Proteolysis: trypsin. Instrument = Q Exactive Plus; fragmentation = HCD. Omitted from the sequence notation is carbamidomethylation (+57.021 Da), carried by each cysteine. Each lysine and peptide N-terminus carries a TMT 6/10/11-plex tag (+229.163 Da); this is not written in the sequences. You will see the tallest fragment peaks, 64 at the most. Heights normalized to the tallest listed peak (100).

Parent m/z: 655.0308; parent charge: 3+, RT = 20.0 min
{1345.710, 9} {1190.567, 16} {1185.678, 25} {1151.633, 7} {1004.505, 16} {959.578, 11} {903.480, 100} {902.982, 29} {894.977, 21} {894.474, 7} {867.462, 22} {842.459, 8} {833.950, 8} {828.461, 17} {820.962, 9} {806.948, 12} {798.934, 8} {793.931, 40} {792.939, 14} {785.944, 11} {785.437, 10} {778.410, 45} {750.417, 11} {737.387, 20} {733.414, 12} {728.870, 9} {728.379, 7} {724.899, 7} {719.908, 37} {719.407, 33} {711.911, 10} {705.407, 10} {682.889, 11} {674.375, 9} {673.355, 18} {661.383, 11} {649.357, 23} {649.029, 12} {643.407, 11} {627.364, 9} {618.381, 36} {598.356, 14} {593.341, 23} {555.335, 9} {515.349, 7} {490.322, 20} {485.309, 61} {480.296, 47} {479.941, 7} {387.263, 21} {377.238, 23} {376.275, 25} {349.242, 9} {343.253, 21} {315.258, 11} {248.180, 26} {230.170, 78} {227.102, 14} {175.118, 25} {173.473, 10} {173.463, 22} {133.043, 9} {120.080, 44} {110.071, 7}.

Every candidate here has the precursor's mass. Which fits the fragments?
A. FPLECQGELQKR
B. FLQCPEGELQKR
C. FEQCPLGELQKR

B - FLQCPEGELQKR. Matched b and y ions per candidate: 9 for A, 16 for B and 9 for C.

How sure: 0.99
Fragment assignments: 120.08 F immonium, 133.04 C(cam) immonium, 175.12 y1, 227.10 int. PE, 230.17 whole tag, 349.24 a1, 377.24 b1, 387.26 y4(2+), 480.30 y6(2+), 490.32 b2, 515.35 y2-17, 593.34 y8(2+), 618.38 b3, 643.41 y3-17, 649.03 precursor-18(3+), 649.36 precursor-17(3+), 673.36 y9(2+), 728.38 y10-18(2+), 728.87 y10-17(2+), 737.39 y10(2+), 750.42 a4, 778.41 b4, 793.93 y11(2+), 959.58 y6, 1004.51 b6, 1185.68 y8, 1190.57 b8, 1345.71 y9